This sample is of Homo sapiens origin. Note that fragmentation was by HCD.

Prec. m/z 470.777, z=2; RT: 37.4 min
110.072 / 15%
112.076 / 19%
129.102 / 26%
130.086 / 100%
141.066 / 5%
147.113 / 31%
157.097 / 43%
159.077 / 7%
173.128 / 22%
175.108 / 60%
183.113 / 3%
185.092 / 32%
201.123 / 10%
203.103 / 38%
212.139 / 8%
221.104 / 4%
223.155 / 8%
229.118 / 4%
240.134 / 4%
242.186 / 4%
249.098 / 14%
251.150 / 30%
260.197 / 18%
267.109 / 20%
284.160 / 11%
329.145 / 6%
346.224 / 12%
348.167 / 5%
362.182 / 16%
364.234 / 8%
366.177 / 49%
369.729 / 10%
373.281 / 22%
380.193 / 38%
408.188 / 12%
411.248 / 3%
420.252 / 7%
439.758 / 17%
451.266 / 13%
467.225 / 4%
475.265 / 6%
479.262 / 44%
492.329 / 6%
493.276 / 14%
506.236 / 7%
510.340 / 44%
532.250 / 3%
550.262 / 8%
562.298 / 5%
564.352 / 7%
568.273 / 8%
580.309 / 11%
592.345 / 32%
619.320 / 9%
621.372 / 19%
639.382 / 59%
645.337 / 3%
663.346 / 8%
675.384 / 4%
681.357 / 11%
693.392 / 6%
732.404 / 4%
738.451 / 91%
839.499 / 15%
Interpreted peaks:
mz,ion
147.113,y1 +K
260.197,y2 +L
373.281,y3 +L
510.340,y4 +H
639.382,y5 +E
738.451,y6 +V
369.729,y6++
839.499,y7 +T
420.252,y7++
203.103,b2 +TT
568.273,b5 +VEH
681.357,b6 +L
129.102,y1-H2O
130.086,y1-NH3
242.186,y2-H2O
492.329,y4-H2O
621.372,y5-H2O
411.248,y7-H2O++
185.092,b2-H2O
284.160,b3-H2O
550.262,b5-H2O
663.346,b6-H2O
175.108,a2
173.128,internal-TV-CO
183.113,internal-TV-H2O
201.123,internal-TV
223.155,internal-HL-CO
229.118,internal-VE
249.098,internal-EH-H2O
251.150,internal-HL
267.109,internal-EH
348.167,internal-VEH-H2O
362.182,internal-EHL-H2O
364.234,internal-HLL
366.177,internal-VEH
380.193,internal-EHL
467.225,internal-TVEH
479.262,internal-VEHL
493.276,internal-EHLL
110.072,Imm-H
Peptide call: TTVEHLLK
Estimated confidence: 99%
Also possible: n/a
Calculated mass: 939.5389 Da; Explained intensity: 79%; Source protein: Growth/differentiation factor 9 (GDF9, O60383); Position in protein: 148-155; Protein's organism: Homo sapiens; Measured neutral mass: 939.539 Da